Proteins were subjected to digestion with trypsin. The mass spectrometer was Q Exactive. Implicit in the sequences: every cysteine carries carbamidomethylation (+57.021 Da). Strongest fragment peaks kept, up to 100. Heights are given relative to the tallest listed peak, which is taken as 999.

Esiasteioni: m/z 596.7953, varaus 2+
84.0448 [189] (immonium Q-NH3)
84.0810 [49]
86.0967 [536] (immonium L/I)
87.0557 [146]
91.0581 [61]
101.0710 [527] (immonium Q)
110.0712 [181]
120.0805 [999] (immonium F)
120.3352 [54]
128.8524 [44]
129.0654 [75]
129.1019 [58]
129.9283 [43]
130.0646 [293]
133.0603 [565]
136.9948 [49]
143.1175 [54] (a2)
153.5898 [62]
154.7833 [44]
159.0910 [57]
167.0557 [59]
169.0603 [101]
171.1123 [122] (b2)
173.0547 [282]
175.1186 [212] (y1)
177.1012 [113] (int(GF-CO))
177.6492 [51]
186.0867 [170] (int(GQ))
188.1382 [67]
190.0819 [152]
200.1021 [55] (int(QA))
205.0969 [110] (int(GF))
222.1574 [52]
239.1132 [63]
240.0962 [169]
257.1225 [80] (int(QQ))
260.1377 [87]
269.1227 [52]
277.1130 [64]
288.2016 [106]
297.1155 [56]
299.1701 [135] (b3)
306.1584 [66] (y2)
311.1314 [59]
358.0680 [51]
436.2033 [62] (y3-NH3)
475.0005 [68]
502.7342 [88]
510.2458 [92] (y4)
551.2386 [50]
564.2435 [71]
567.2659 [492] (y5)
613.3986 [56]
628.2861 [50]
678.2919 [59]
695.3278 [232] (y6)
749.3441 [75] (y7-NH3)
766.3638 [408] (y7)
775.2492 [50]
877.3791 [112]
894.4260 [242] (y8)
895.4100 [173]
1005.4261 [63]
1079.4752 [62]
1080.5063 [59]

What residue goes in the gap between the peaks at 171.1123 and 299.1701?
Subtraction gives 128.0578, which matches the residue mass of glutamine (Q) (128.0586).

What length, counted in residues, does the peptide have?
It has 11 residues.

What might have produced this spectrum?
LGQQAQGGFMR
Estimated confidence: confident

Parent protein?
ATP-dependent zinc metalloprotease FtsH (ftsH, A0A0K2GHB2), residues 129 to 139.

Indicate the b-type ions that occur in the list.
b2 and b3.

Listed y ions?
y1, y2, y4, y5, y6, y7 and y8.

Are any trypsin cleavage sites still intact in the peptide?
Count: 0.